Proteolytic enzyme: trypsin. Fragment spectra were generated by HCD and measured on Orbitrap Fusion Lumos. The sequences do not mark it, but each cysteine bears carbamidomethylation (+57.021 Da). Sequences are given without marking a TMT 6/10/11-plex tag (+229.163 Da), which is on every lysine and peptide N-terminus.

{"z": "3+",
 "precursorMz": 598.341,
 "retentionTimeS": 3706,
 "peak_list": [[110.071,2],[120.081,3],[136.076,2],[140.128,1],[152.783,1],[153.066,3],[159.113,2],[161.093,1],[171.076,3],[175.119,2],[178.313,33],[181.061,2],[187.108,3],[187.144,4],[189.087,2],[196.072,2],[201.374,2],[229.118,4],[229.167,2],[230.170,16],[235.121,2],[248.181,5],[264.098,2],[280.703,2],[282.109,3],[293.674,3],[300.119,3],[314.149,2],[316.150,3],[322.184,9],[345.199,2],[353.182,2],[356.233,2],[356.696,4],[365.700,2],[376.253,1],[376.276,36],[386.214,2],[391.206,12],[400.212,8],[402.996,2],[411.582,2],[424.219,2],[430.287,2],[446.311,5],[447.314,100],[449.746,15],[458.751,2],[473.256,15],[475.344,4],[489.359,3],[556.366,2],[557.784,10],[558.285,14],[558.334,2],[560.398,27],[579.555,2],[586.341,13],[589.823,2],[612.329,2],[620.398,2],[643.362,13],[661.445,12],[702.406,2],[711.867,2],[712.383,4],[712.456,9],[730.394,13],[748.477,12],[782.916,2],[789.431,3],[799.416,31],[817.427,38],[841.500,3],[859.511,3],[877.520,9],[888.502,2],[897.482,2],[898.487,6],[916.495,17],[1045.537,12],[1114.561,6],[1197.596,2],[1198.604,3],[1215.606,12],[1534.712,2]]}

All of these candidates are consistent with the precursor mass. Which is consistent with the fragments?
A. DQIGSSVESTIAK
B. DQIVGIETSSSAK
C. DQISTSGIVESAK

(A)

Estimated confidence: 0.99
Matched peaks: 376.276 y1+; 447.314 y2+; 560.398 y3+; 280.703 y3++; 661.445 y4+; 748.477 y5+; 877.520 y6+; 345.199 b1+; 473.256 b2+; 586.341 b3+; 643.362 b4+; 730.394 b5+; 817.427 b6+; 916.495 b7+; 1045.537 b8+; 430.287 y2-NH3+; 859.511 y6-H2O+; 712.383 b5-H2O+; 799.416 b6-H2O+; 898.487 b7-H2O+; 1114.561 b9-H2O+; 1215.606 b10-H2O+; 789.431 a6+; 888.502 a7+; 159.113 int(SV-CO); 161.093 int(ST-CO); 171.076 int(ST-H2O); 187.108 int(SV); 189.087 int(ST); 229.118 int(VE); 316.150 int(SVE); 230.170 cleaved tag